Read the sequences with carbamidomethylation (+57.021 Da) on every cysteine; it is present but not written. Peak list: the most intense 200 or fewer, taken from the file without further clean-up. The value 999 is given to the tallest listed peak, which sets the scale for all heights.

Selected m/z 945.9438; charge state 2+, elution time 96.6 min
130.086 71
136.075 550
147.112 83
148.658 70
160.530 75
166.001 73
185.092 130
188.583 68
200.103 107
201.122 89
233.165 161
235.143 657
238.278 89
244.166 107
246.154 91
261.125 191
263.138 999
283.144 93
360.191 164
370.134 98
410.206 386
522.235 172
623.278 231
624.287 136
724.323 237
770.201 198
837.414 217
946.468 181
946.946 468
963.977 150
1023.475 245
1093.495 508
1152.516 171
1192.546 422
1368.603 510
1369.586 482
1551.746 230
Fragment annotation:
147.112 y1 +K
522.235 y5
623.278 y6 +T
724.323 y7 +T
837.414 y8 +L
1023.475 y10 +GE
1152.516 y11 +E
1368.603 y13 +TD
263.138 b2 +VY
410.206 b3 +F
130.086 y1-NH3
201.122 y2-NH3
235.143 a2
136.075 imm Y
624.287 y6 isotope
Ranked matches:
1. VYFITDEGELTTGCSAK (0.99)
Modified residues: only the fixed ones
Formula: C82H127N19O30S
Calculated mass: 1889.8717 Da
Mass error: +0.7 ppm
Share of listed intensity explained: 53%
Backbone bonds with an ion: 10 of 16
Protein: Potassium channel subfamily K member 9,Potassium channel subfamily K member 10,Potassium channel subfamily K member 16 (MEDL_19329, A0A8S3RDV3)
Position in protein: 145-161
Taxon: Mytilus edulis
Residues whose order the peaks leave open: V1-Y2, T5-D6, G8-E9, G13-A16

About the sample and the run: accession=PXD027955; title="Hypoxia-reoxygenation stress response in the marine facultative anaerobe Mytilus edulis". Species of origin: Mytilus edulis. Recorded for this sample: material: digestive gland mitochondria; extract: phosphoprotein enrichment; treatment: normoxic control. Digest: trypsin. Instrument used: Q Exactive.